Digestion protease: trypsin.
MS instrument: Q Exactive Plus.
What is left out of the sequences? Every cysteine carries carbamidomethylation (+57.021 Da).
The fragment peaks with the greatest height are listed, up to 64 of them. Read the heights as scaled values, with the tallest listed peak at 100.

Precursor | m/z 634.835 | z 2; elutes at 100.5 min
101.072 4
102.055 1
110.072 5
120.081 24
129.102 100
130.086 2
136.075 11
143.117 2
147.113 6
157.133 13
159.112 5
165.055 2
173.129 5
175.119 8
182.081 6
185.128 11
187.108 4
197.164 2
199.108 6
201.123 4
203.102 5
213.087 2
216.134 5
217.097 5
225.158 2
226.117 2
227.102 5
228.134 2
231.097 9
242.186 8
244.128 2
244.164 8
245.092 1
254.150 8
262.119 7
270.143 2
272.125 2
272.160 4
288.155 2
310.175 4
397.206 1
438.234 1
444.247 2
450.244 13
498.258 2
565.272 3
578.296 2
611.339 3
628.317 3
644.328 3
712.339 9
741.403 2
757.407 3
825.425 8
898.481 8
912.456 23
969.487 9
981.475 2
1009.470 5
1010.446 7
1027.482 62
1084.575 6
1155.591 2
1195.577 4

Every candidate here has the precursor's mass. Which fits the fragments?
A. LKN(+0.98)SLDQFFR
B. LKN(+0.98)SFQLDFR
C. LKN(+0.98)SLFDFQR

Choice C (LKN(+0.98)SLFDFQR). Matched fragment ions of the b and y series: 9 for A, 8 for B and 11 for C.

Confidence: 99%
Annotated peaks: 101.072: imm Q, 120.081: imm F, 175.119: y1, 225.158: b2-NH3, 242.186: b2, 444.247: b4, 450.244: y3, 565.272: y4, 578.296: y9++, 712.339: y5, 825.425: y6, 912.456: y7, 1009.470: y8-H2O, 1010.446: y8-NH3, 1027.482: y8, 1155.591: y9